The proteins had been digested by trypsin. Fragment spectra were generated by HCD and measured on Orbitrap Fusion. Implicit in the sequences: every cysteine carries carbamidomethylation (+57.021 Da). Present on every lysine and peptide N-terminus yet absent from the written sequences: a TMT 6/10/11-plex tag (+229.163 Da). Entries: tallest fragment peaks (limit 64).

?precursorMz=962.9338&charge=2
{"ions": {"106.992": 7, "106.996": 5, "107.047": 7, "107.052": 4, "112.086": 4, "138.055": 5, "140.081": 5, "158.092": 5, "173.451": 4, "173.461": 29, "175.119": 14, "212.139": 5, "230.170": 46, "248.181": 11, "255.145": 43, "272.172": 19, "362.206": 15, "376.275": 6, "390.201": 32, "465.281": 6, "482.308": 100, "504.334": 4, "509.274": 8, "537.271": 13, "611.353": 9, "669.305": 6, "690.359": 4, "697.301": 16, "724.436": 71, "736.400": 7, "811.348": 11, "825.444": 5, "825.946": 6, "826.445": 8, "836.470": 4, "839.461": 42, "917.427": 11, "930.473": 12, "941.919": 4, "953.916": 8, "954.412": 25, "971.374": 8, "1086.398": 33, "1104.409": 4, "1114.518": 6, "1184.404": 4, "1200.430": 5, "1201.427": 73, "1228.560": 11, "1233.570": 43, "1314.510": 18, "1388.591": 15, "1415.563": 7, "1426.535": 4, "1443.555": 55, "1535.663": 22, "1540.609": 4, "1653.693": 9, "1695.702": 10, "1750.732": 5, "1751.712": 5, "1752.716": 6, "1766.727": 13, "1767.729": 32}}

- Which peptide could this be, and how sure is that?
  CFCNCDDLEPLPR
ID confidence: almost certain

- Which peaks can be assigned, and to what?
  175.119,y1
272.172,y2
482.308,y4
611.353,y5
724.436,y6
839.461,y7
1114.518,y9
1228.560,y10
1388.591,y11
1535.663,y12
390.201,b1
537.271,b2
697.301,b3
811.348,b4
971.374,b5
1086.398,b6
1201.427,b7
1314.510,b8
1443.555,b9
1540.609,b10
1653.693,b11
1750.732,b12
158.092,y1-NH3
255.145,y2-NH3
465.281,y4-NH3
1184.404,b7-NH3
1426.535,b9-NH3
362.206,a1
509.274,a2
669.305,a3
1415.563,a9
954.412,parent-NH3²⁺
112.086,imm. R-NH3
230.170,intact tag